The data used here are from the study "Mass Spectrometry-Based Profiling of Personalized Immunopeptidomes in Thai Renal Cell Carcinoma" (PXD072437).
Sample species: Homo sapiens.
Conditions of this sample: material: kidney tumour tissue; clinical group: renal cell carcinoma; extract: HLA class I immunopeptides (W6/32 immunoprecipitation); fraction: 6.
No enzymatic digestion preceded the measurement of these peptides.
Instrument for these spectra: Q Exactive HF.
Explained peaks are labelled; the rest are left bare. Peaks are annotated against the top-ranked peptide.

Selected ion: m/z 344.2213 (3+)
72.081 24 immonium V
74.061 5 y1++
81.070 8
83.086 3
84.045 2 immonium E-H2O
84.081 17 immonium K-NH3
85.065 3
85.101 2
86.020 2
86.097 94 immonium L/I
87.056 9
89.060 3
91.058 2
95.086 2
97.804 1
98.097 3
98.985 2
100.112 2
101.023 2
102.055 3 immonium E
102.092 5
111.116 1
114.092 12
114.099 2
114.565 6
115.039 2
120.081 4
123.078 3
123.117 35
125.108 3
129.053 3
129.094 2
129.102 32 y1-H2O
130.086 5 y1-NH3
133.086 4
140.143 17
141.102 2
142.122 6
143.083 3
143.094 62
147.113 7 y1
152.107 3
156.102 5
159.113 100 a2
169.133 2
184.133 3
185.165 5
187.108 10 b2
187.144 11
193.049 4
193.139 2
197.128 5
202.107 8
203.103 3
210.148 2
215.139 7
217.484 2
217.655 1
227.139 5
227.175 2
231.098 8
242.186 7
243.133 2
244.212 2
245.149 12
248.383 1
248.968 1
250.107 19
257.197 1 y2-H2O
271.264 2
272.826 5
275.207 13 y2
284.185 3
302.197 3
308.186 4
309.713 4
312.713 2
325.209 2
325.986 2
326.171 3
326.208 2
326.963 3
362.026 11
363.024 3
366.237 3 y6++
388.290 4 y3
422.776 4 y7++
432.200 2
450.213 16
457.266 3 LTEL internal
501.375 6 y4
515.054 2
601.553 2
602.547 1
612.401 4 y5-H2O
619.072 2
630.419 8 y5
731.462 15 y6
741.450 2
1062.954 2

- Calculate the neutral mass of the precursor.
  Using (m/z − 1.00728) × 3, the mass is 1029.642 Da.

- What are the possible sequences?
  SVLTELLKK (confidence 99%)

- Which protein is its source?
  Zinc finger ZZ-type and EF-hand domain-containing protein 1 (ZZEF1, O43149), residues 1059 to 1067.

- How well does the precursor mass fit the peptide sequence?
  Expected m/z 344.2217; deviation -1.3 ppm.

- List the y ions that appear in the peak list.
  y1, y2, y3, y4, y5, y6 and y7.